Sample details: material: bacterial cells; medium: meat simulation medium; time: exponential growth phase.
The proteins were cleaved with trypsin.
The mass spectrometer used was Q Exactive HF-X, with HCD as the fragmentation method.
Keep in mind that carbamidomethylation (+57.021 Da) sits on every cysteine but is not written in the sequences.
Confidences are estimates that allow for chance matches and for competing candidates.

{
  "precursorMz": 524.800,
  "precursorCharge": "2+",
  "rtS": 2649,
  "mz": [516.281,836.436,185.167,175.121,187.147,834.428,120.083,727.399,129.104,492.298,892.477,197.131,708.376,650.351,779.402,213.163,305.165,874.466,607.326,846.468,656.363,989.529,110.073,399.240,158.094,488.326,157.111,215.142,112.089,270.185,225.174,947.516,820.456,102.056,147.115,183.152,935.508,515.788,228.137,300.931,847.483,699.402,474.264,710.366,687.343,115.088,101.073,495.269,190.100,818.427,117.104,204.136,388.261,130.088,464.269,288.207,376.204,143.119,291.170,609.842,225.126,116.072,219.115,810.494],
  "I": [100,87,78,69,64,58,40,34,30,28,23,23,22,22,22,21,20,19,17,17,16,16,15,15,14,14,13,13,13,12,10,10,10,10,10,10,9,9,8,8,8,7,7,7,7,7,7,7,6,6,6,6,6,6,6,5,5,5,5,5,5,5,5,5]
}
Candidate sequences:
1. RLEWAAFR (0.45)
2. RIEWAAFR (0.45)
Interpreted peaks under the best match: y1 = 175.121, y4 = 464.269, y5 = 650.351, y6 = 779.402, y7 = 892.477, b3 = 399.240, b5 = 656.363, b6 = 727.399, b7 = 874.466, y1-18 = 157.111, y1-17 = 158.094, y2-17 = 305.165, y3-17 = 376.204, b6-17 = 710.366, a6 = 699.402, a7 = 846.468, precursor-18^2+ = 515.788, precursor-17^2+ = 516.281, imm(E) = 102.056, imm(R-17) = 112.089, imm(F) = 120.083